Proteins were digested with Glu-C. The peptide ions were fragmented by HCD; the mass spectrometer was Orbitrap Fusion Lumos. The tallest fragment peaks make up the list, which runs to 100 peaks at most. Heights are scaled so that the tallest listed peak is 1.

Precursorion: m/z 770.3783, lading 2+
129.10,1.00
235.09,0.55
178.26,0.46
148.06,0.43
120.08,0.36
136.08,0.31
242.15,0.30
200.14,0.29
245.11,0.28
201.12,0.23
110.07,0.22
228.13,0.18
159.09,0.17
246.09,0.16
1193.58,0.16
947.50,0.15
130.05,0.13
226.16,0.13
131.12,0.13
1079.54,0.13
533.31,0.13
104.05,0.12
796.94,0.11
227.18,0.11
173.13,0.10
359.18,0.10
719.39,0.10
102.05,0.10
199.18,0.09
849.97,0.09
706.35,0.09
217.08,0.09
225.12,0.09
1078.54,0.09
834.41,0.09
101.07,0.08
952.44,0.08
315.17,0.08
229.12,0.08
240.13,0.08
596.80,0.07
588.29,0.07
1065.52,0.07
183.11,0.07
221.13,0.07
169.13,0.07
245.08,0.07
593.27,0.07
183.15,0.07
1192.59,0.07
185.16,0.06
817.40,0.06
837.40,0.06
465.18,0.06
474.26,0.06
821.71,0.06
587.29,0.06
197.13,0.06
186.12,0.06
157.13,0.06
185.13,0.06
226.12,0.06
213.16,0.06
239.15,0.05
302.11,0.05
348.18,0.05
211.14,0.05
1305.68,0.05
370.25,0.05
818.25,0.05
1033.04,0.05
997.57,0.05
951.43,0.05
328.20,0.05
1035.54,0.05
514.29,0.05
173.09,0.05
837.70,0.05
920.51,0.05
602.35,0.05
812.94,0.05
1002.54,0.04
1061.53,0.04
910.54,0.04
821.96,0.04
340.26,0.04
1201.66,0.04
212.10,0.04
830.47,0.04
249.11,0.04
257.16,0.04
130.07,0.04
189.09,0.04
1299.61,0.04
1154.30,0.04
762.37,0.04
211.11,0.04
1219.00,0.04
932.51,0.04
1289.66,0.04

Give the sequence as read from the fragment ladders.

The neutral mass calculated from the precursor m/z 770.3783 and charge 2+ is 1538.742 Da.

The y series goes from the C-terminus, and its starting value is water plus a proton (19.018):
y1 148.06: +129.04 = E
y2 235.09: +87.03 = S
y3 348.18: +113.09 = L/I
From the last y ion up to MH+: 1191.57 = an unassigned stretch

b series from the N-terminal end, starting value H+ (1.007):
b2 242.15: +241.14 = a gap that may be L/I + Q (this step gives no order)
b3 370.25: +128.10 = K
b4 533.31: +163.06 = Y
b5 719.39: +186.08 = W
b6 834.41: +115.02 = D
b7 947.50: +113.09 = L/I
b8 1078.54: +131.04 = M
b9 1192.59: +114.05 = N
Between the last b ion and the whole peptide (MH+ - H2O): 329.15 = an unassigned stretch

Combined: <gap 241.14>KYWDLMNLSE. These steps give only the mass of each gap. L stands for leucine or isoleucine, which have the same mass.

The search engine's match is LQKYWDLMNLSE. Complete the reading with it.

Gap 241.14 -> LQ (241.143)
The whole peptide comes to 1538.744 Da, against 1538.742 measured.

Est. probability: 99%
Ion assignments:
- y1 +E, 148.06
- y2 +S, 235.09
- y3 +L, 348.18
- b2 +LQ, 242.15
- b3 +K, 370.25
- b4 +Y, 533.31
- b5 +W, 719.39
- b6 +D, 834.41
- b7 +L, 947.50
- b7++, 474.26
- b8 +M, 1078.54
- b9 +N, 1192.59
- b9++, 596.80
- y1-H2O, 130.05
- y2-H2O, 217.08
- b2-NH3, 225.12
- b9-NH3++, 588.29
- internal NLS, 315.17
- internal LMN, 359.18
- internal YWD, 465.18
- internal KYWD, 593.27
- imm Q, 101.07
- imm E, 102.05
- imm M, 104.05
- imm Y, 136.08
- imm W, 159.09